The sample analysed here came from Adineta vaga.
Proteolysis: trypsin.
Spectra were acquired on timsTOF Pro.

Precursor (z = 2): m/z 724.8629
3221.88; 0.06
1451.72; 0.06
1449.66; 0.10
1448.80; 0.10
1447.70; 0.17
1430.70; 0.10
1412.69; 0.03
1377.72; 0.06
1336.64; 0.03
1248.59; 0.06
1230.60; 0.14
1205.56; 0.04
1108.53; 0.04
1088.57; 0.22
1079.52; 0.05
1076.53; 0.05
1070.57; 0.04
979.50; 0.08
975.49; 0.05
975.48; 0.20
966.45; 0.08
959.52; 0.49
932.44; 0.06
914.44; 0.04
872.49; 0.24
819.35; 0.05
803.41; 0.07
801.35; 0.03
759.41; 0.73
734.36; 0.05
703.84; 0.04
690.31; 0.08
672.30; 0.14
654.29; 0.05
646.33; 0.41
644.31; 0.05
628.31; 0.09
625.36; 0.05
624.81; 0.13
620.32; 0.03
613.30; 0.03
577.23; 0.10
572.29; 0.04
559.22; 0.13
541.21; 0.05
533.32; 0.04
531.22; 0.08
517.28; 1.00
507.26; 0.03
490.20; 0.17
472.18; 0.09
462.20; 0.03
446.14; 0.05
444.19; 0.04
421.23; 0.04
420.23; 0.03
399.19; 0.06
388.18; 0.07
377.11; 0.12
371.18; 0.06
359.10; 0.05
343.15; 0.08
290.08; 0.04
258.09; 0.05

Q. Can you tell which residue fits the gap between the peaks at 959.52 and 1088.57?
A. Between the peaks lies a gap of 129.05, matching glutamate (E), for which the residue mass is 129.04.

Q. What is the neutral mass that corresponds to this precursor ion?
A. That works out to 1447.711 Da: (m/z − 1.00728) × 2.

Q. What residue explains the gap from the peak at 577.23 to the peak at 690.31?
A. Taking the difference yields 113.08, in agreement with leucine or isoleucine (L/I), residue mass 113.08.

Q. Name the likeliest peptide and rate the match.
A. {"LSC(cam)ESILEPC(cam)LK": "99%"}

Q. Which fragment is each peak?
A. 420.23 y3; 517.28 y4; 646.33 y5; 759.41 y6; 872.49 y7; 959.52 y8; 1088.57 y9; 1248.59 y10; 624.81 y10^2+; 490.20 b4; 577.23 b5; 690.31 b6; 932.44 b8; 628.31 y5-18; 1070.57 y9-18; 1230.60 y10-18; 343.15 b3-18; 559.22 b5-18; 672.30 b6-18; 914.44 b8-18; 462.20 a4; 258.09 PC(cam) internal; 290.08 C(cam)E internal; 359.10 SC(cam)E-18 internal; 371.18 PC(cam)L internal; 377.11 SC(cam)E internal